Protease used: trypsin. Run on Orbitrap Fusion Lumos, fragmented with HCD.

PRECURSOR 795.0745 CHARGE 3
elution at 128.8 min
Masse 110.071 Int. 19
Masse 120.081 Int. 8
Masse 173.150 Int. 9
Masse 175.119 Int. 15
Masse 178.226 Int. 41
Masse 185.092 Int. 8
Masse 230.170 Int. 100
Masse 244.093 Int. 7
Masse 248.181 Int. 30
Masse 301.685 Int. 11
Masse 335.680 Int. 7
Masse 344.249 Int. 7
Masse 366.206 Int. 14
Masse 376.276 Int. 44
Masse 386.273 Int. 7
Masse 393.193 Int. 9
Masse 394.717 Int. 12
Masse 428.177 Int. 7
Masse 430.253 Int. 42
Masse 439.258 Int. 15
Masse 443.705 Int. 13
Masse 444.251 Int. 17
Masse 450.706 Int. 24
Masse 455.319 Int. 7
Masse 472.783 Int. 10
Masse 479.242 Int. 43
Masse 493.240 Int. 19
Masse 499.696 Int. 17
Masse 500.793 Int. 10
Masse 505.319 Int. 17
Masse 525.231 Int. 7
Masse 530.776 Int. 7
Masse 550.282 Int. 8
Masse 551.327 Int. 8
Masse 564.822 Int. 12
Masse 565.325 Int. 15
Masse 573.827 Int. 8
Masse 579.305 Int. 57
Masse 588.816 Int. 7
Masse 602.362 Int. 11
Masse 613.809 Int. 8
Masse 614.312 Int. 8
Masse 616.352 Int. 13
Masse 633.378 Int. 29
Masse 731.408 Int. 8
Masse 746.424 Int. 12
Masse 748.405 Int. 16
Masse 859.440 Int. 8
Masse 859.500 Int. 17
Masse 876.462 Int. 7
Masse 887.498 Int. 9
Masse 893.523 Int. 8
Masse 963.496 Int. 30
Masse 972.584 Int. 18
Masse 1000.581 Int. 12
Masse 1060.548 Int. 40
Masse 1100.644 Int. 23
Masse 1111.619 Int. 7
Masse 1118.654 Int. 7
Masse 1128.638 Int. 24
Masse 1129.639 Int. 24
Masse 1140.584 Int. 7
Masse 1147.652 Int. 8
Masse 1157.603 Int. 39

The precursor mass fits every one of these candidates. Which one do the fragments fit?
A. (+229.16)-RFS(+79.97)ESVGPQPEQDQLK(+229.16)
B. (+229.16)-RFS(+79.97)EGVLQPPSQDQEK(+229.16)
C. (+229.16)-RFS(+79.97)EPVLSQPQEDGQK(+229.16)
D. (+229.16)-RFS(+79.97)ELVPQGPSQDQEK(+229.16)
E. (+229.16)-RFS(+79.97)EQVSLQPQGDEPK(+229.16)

It is B, (+229.16)-RFS(+79.97)EGVLQPPSQDQEK(+229.16). Tally of matched b and y ions: 2 for A, 14 for B, 2 for C, 9 for D and 4 for E.

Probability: 99%
What each peak is:
230.170	tag ion
579.305	y8^2+
376.276	y1
1060.548	y7
1157.603	y8
963.496	y6
633.378	y3
1129.639	b8-H3PO4 13C
1128.638	b8-H3PO4
493.240	b6^2+
505.319	y2
444.251	b6-H3PO4^2+
748.405	y4
565.325	b8-H3PO4^2+ 13C
366.206	b4-H3PO4^2+
443.705	b5^2+
616.352	y3-NH3
394.717	b5-H3PO4^2+
564.822	b8-H3PO4^2+
1000.581	b7-H3PO4
301.685	b3-H3PO4^2+
602.362	b3-H3PO4
500.793	b7-H3PO4^2+
887.498	b6-H3PO4
731.408	b4-H3PO4
614.312	b8^2+ 13C
859.440	y5-NH3
120.081	immonium F
185.092	internal PS
613.809	b8^2+
386.273	b1
244.093	internal QD
876.462	y5
525.231	internal PPSQD
1140.584	y8-NH3
428.177	internal PSQD
530.776	y7^2+